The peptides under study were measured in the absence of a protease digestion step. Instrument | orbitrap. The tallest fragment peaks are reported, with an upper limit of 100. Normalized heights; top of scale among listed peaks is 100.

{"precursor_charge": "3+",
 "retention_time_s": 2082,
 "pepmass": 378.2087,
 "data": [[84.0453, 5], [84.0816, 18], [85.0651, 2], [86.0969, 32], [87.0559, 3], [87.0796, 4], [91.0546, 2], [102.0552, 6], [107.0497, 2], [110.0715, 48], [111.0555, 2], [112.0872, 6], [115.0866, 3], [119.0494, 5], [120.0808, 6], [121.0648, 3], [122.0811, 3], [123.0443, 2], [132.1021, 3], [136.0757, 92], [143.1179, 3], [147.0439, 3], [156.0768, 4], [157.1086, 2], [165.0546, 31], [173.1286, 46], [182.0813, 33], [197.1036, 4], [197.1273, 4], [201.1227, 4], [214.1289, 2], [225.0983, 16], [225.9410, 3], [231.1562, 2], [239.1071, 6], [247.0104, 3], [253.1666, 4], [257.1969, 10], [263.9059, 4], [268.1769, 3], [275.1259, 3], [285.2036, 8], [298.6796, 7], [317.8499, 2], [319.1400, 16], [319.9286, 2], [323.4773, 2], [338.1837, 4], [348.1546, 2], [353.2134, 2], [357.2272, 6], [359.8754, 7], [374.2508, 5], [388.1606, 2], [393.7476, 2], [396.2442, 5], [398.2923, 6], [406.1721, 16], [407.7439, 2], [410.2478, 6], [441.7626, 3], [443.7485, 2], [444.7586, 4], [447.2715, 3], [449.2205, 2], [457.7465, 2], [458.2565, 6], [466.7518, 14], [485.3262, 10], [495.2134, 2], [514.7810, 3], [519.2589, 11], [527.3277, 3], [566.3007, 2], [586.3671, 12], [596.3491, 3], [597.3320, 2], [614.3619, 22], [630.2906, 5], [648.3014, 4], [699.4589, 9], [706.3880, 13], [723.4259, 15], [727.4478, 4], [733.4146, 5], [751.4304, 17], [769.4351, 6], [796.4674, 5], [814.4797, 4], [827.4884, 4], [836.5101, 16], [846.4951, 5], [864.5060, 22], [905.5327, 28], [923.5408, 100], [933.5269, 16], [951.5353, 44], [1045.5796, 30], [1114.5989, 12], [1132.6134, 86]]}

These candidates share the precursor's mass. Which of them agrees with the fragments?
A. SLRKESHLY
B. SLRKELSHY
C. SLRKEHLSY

B, i.e. SLRKELSHY.

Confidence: 0.99
Ion assignments:
923.5408,a8+
136.0757,Y immonium
1132.6134,parent+
110.0715,H immonium
173.1286,a2+
951.5353,b8+
182.0813,y1+
86.0969,L/I immonium
1045.5796,y8+
614.3619,b5+
84.0816,K-NH3 immonium
933.5269,b8-H2O+
225.0983,internal SH
319.1400,y2+
406.1721,y3+
466.7518,y7++
586.3671,a5+
519.2589,y4+
485.3262,b4+
285.2036,internal RK
298.6796,b5-H2O++
357.2272,b3+
102.0552,E immonium
112.0872,R-NH3 immonium
796.4674,b7-H2O+
84.0453,E-H2O immonium
630.2906,y5-H2O+
814.4797,b7+
727.4478,b6+
648.3014,y5+
338.1837,internal LSH
201.1227,b2+
197.1036,internal SH-CO
527.3277,internal LRKE
596.3491,b5-H2O+
514.7810,y8-NH3++
407.7439,b7++
388.1606,y3-H2O+
457.7465,y7-H2O++
597.3320,b5-NH3+